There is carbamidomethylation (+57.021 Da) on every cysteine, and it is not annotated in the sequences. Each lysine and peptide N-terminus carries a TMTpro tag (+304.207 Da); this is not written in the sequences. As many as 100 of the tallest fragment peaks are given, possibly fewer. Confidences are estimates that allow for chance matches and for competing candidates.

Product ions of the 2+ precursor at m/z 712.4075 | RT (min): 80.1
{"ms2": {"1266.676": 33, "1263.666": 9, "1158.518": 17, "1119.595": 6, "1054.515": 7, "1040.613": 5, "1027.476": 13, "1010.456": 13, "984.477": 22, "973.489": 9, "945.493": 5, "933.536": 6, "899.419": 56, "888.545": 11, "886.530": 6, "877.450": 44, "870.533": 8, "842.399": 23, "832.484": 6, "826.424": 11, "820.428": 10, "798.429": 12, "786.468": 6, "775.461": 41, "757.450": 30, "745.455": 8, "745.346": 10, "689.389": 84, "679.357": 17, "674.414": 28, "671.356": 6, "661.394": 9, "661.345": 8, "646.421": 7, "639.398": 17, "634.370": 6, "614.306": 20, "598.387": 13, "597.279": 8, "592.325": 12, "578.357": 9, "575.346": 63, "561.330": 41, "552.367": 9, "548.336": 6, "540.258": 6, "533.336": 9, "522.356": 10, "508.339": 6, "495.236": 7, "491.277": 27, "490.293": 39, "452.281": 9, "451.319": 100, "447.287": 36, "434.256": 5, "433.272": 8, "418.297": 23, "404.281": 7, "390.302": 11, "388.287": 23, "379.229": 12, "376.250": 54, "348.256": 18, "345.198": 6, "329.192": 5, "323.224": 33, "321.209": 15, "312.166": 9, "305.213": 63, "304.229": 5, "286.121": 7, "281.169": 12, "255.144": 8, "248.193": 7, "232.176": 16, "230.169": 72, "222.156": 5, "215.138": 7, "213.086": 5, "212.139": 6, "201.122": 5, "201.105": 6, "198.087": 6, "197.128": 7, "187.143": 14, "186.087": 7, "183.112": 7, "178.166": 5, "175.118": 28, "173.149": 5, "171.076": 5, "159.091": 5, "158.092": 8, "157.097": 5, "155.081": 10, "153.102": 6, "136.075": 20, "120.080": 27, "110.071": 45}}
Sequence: ADTSFFK, 99%
Modified residues: only the fixed ones
Formula: C54[13C]14H104N10[15N]4O18
Bond coverage: 6 of 6
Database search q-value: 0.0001
Protein match: TRPM8 channel-associated factor 1 (Tcaf1, Q8BNE1)
Location: 188-194
Species: Mus musculus
Observed mass: 1422.800 Da
Order not fixed by the main ion series: none
Peak identities: Imm-F at 120.080, cleaved tag at 305.213, a1 at 348.256, b1 at 376.250, y1 at 451.319, b2 at 491.277, b3 at 592.325, y2 at 598.387, b4-18 at 661.345, b4 at 679.357, y3 at 745.455, a5 at 798.429, b5 at 826.424, y4 at 832.484, y5 at 933.536, a6 at 945.493, b6 at 973.489
Further peaks fit a co-eluting peptide: AAQVTIQSSGTFSTK, 3+, precursor 712.07. Ions: b2 at 447.287, y2 at 552.367, b3 at 575.346, y3 at 639.398, b4 at 674.414, b5 at 775.461, y4 at 786.468, b6 at 888.545

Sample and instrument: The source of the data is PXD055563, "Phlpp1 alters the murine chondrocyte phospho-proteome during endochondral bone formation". Species: Mus musculus. Recorded for this sample: material: chondrocytes; extract: total protein (unenriched); fraction: 11. Proteolysis was carried out with trypsin. MS/MS acquired on Orbitrap Fusion Lumos.